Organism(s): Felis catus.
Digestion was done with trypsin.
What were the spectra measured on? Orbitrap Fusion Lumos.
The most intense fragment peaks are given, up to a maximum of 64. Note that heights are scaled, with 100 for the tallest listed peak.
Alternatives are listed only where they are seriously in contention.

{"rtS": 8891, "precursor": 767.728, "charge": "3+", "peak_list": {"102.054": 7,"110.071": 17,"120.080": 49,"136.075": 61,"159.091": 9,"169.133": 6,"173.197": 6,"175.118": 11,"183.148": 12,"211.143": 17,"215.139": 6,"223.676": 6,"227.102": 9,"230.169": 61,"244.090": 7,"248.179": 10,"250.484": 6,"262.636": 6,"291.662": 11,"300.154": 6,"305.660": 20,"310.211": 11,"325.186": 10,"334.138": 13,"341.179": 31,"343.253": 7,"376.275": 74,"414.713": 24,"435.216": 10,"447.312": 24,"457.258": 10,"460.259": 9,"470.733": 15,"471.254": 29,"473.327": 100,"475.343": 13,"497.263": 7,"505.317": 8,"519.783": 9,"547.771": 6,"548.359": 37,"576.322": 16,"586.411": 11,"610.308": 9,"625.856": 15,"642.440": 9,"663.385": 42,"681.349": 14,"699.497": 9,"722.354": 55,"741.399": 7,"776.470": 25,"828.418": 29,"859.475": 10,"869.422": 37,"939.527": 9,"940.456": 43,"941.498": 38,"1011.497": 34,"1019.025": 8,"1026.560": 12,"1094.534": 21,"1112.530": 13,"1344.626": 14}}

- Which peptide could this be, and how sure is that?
  (tmt)-TEFDFAATYSYLDTAK(tmt)
Conf.: 0.99
Other possibilities: nothing close

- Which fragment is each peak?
  376.275  y1
447.312  y2
548.359  y3
663.385  y4
776.470  y5
939.527  y6
1026.560  y7
460.259  b2
722.354  b4
869.422  b5
940.456  b6
1011.497  b7
1094.534  b8-H2O
1344.626  b10-H2O
334.138  int DFA
102.054  imm(E)
120.080  imm(F)
136.075  imm(Y)
230.169  intact tag

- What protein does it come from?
  Secernin 3 (SCRN3, A0ABI7ZBR8), residues 217 to 232.

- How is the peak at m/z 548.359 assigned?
  The peak at m/z 548.359 is the ion y3, which here means the last 3 residues (TAK), charge 1+.

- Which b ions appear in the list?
  b2, b4, b5, b6 and b7.

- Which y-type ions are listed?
  y1, y2, y3, y4, y5, y6 and y7.